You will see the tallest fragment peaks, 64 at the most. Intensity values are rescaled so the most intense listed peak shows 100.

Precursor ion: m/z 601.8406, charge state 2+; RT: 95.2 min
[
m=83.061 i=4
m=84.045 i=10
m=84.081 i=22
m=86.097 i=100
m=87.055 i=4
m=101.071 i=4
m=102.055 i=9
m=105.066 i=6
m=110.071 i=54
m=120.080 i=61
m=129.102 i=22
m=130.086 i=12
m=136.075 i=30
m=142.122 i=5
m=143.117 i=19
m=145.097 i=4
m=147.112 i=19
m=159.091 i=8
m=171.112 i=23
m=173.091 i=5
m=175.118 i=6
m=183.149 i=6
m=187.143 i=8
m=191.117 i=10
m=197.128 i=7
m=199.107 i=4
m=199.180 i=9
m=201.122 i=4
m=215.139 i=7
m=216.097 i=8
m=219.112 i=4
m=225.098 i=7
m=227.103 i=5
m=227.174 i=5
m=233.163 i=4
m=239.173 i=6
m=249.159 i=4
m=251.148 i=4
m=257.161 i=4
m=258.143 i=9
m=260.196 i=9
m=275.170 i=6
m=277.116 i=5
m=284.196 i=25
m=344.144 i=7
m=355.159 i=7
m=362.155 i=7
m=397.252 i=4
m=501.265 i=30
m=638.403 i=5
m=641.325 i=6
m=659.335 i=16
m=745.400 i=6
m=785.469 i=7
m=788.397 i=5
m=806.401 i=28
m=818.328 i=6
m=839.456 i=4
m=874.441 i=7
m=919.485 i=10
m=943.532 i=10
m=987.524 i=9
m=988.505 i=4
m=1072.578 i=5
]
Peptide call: GILLFGTPEQK
Probability: 0.99
Calculated monoisotopic mass: 1201.6707 Da
Precursor error: -3.3 ppm
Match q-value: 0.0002
Taxon: Mytilus edulis
Order not shown by the fragments: G1-I2, G6-T7, P8-E9
Matched peaks:
[
m=83.061 i=4 = none
m=84.045 i=10 = imm E-H2O
m=84.081 i=22 = imm K-NH3
m=86.097 i=100 = imm L/I
m=87.055 i=4 = none
m=101.071 i=4 = imm Q
m=102.055 i=9 = imm E
m=105.066 i=6 = none
m=110.071 i=54 = none
m=120.080 i=61 = imm F
m=129.102 i=22 = y1-H2O
m=130.086 i=12 = y1-NH3
m=136.075 i=30 = none
m=142.122 i=5 = none
m=143.117 i=19 = a2
m=145.097 i=4 = none
m=147.112 i=19 = y1
m=159.091 i=8 = none
m=171.112 i=23 = b2
m=173.091 i=5 = none
m=175.118 i=6 = none
m=183.149 i=6 = none
m=187.143 i=8 = none
m=191.117 i=10 = none
m=197.128 i=7 = none
m=199.107 i=4 = internal TP
m=199.180 i=9 = internal IL-CO
m=201.122 i=4 = none
m=215.139 i=7 = none
m=216.097 i=8 = none
m=219.112 i=4 = none
m=225.098 i=7 = none
m=227.103 i=5 = internal PE
m=227.174 i=5 = internal IL
m=233.163 i=4 = none
m=239.173 i=6 = none
m=249.159 i=4 = none
m=251.148 i=4 = none
m=257.161 i=4 = y2-H2O
m=258.143 i=9 = y2-NH3
m=260.196 i=9 = none
m=275.170 i=6 = y2
m=277.116 i=5 = none
m=284.196 i=25 = b3
m=344.144 i=7 = none
m=355.159 i=7 = internal PEQ
m=362.155 i=7 = none
m=397.252 i=4 = none
m=501.265 i=30 = y4
m=638.403 i=5 = none
m=641.325 i=6 = y6-H2O
m=659.335 i=16 = y6
m=745.400 i=6 = none
m=785.469 i=7 = none
m=788.397 i=5 = y7-H2O
m=806.401 i=28 = y7
m=818.328 i=6 = none
m=839.456 i=4 = none
m=874.441 i=7 = none
m=919.485 i=10 = y8
m=943.532 i=10 = none
m=987.524 i=9 = none
m=988.505 i=4 = none
m=1072.578 i=5 = none
]

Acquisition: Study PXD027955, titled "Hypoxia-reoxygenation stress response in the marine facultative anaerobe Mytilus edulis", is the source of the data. organism=Mytilus edulis. Sample conditions: material: digestive gland mitochondria; extract: phosphoprotein enrichment; treatment: normoxic control. The peptides come from proteins digested with trypsin. The instrument in this experiment was Q Exactive.